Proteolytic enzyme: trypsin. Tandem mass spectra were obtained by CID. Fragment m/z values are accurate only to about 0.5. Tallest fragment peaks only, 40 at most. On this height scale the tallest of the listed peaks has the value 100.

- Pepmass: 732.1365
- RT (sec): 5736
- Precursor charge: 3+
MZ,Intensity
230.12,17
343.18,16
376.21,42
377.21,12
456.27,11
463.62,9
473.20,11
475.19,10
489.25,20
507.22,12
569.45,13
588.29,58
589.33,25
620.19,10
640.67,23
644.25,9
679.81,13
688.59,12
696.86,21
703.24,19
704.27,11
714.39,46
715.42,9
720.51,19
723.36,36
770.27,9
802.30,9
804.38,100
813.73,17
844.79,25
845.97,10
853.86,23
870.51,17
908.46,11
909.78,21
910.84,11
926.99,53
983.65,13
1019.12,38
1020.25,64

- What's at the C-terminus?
  K (lysine).

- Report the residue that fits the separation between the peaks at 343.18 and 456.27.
  The gap equals 113.09 and corresponds to leucine or isoleucine (L/I), which has a residue mass of 113.08.

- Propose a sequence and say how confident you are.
  (tmt)-ILISLRPQELVDVIK(tmt)
How sure: 0.99

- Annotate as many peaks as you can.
  b12++	804.38
y3+	588.29
y14++	926.99
y1+	376.21
y3+ iso1	589.33
b13++	853.86
b9++	640.67
b10++	696.86
y2+	489.25
y4+	703.24
y13++	870.51
y12++	813.73
b1+	343.18
b3+	569.45
y1+ iso1	377.21
b2+	456.27
y4+ iso1	704.27
b6-NH3+	908.46
y5+	802.30
y11++	770.27

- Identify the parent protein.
  Inositol 1,4,5-trisphosphate-gated calcium channel ITPR3 (ITPR3, Q14573), residues 2016 to 2030.

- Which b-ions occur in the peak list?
  b1, b2, b3, b9, b10, b12 and b13.